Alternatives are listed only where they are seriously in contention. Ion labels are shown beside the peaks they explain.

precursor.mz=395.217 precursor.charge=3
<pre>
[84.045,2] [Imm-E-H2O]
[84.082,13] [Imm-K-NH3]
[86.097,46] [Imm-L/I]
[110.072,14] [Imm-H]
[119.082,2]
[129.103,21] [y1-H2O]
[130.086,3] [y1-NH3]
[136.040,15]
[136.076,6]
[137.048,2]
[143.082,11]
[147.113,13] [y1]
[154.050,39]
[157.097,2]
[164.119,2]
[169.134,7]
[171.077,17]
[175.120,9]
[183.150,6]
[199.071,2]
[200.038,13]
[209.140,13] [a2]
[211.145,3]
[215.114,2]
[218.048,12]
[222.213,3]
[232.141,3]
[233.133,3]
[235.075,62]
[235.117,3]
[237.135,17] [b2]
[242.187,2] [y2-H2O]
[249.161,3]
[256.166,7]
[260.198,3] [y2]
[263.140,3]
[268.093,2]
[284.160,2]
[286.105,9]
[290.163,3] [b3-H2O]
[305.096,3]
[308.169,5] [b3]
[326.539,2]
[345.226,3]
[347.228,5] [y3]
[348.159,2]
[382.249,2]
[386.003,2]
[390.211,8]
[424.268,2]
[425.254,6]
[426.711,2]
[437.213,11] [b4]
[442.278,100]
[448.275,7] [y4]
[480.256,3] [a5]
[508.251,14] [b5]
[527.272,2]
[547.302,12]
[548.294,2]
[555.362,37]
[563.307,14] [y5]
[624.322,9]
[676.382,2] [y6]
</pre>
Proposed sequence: HVAEAIDTSLK (prob. 99%)
PTMs: none
Chemical formula: C51H86N14O18
Explained intensity: 32%
Bond coverage: 9 of 10
Residues the ladder does not order: H1-V2

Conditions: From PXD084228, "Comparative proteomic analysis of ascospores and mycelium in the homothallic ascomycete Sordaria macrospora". The sample derives from Sordaria macrospora. Experimental condition: genotype: wild type; medium: SWG medium. For digestion, trypsin was used. Which instrument and fragmentation? Q Exactive HF and HCD.